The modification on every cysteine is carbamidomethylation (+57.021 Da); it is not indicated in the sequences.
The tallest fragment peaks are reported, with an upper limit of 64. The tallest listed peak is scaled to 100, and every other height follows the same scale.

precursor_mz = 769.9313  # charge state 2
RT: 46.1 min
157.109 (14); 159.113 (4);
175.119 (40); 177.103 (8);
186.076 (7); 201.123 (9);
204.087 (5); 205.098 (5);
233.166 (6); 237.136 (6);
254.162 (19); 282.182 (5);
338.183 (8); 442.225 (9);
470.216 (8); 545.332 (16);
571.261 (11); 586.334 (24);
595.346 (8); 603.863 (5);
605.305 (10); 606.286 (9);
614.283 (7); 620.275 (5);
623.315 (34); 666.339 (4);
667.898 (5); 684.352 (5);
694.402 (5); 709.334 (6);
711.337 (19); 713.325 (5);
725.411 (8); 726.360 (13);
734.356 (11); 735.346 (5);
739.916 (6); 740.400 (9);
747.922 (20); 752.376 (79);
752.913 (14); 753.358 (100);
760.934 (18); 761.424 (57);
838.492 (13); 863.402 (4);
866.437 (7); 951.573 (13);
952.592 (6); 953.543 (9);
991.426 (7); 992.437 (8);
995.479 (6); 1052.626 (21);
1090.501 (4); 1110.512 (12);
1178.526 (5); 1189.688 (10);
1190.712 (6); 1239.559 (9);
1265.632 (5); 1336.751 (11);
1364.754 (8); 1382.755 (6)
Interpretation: GFQHTILRPTNVR - 99%
PTMs: none
Formula: C68H111N23O18
Calculated mass: 1537.8477 Da
Backbone bonds with an ion: 7 of 12
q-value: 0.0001
Organism: Bombyx mori
Measured neutral mass: 1537.848 Da
Ions assigned:
761.424,p-NH3(2+)
175.119,y1
586.334,y5
1052.626,y9-NH3
760.934,p-H2O(2+)
157.109,y1-H2O
951.573,y8-NH3
838.492,y7-NH3
1336.751,a12
571.261,b5
1189.688,y10-NH3
442.225,a4
953.543,b8
470.216,b4
1364.754,b12
725.411,y6-NH3
595.346,y10-NH3(2+)
177.103,a2
684.352,b6
603.863,y10(2+)
205.098,b2
667.898,y11(2+)
666.339,b6-H2O

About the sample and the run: Sample organism: Bombyx mori. Conditions of this sample: material: whole animal; time: pupa, day 3 post-pupation; stage: pupa. Cleaved with trypsin. Instrument: Orbitrap Exploris 480 (fragmentation by HCD).